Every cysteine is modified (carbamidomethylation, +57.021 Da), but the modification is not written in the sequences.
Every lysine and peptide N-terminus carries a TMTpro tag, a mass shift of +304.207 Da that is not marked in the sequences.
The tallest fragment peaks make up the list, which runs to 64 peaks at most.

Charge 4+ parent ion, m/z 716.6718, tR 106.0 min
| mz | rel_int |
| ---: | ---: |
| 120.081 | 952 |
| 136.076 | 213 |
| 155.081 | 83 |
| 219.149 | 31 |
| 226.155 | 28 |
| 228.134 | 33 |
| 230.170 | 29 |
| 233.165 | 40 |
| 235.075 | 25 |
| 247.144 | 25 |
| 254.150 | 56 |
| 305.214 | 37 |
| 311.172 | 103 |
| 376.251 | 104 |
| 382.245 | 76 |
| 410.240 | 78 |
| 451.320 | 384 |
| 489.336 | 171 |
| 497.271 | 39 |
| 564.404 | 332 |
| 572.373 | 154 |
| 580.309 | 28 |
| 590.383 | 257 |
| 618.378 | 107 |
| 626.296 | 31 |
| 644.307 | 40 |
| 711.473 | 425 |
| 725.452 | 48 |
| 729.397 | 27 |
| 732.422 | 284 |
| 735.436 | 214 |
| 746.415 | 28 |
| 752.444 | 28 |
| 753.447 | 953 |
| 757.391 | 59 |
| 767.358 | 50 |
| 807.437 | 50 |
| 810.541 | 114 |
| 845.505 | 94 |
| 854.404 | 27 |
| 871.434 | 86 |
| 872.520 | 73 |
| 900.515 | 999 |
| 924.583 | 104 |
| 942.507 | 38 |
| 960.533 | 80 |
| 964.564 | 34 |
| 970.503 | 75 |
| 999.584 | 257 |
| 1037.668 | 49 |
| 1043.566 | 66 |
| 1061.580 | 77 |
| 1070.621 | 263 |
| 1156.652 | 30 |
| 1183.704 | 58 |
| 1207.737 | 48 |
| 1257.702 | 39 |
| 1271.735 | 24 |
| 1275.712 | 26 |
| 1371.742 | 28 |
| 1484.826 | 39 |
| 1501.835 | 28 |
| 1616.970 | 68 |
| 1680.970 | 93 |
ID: ALTYFVALPGVGVSM[+15.9949]LNVFLK, probability 99%
Modified residues: oxidation on M15
Elemental formula: C124[13C]14H221N25[15N]4O33S
Mass error: +0.1 ppm
Cleavages seen: 15 of 20
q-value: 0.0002
Protein: Cytochrome c oxidase subunit 6A1, mitochondrial (Cox6a1, P10818)
Position in protein: 42-62
Organism: Rattus norvegicus
Stretches of unproven order: P9-V13, S14-M15
Assignments:
451.32	y_1
564.40	y_2
711.47	y_3
810.54	y_4
924.58	y_5
1037.67	y_6
1271.74	y_8
1680.97	y_13
376.25	b_1
489.34	b_2
590.38	b_3
753.45	b_4
900.52	b_5
999.58	b_6
1070.62	b_7
1183.70	b_8
1207.74	y_8-CH4SO
1616.97	y_13-CH4SO
572.37	b_3-H2O
735.44	b_4-H2O
725.45	a_4
872.52	a_5
155.08	internal-PG
219.15	internal-FV-CO
228.13	internal-LN
235.08	internal-SM[+15.9949]
247.14	internal-FV
254.15	internal-PGV
311.17	internal-PGVG
410.24	internal-PGVGV
497.27	internal-PGVGVS
120.08	imm. F
136.08	imm. Y
305.21	tag ion

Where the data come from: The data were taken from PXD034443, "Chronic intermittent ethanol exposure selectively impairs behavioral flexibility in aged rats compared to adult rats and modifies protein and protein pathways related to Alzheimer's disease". Species sampled: Rattus norvegicus. Sample details: material: hippocampus; time: young adult (8 weeks old at start); tmt mix: ethanol gavage and water gavage rats; fraction: 10. Digestion was done with trypsin. The experiment used Q Exactive HF as its mass spectrometer.